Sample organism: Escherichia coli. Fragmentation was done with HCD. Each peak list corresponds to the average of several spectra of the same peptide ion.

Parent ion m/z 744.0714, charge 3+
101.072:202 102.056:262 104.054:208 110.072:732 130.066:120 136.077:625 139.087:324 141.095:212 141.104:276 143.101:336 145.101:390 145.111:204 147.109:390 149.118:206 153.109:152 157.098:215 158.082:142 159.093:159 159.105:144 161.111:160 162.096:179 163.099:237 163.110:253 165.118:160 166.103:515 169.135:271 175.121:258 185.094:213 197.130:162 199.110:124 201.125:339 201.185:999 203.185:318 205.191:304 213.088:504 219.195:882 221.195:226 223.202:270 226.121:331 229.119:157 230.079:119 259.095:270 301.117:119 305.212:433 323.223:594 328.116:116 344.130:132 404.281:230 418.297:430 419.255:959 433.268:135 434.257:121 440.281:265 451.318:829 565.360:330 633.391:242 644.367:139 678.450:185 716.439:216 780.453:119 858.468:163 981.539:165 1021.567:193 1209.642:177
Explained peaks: 451.32 y1 | 305.21 cleaved tag | 418.30 b1 | 565.36 y2 | 633.39 b3 | 104.05 Imm-M | 1021.57 y6 | 678.45 y3 | 1209.64 b8 | 981.54 b6 | 780.45 b4
Peptide candidates:
1. [iTRAQ8plex]-LTNFSNLDPDMLNK[iTRAQ8plex] (99%)
Modified residues: an iTRAQ 8-plex tag on the N-terminus and an iTRAQ 8-plex tag on K14
Theoretical neutral mass: 2229.1925 Da
Intensity explained: 18%
Protein: Spermidine/putrescine-binding periplasmic protein (potD, P0AFK9)
Order not shown by the fragments: T2-N3, S5-N6, L7-D8, P9-M11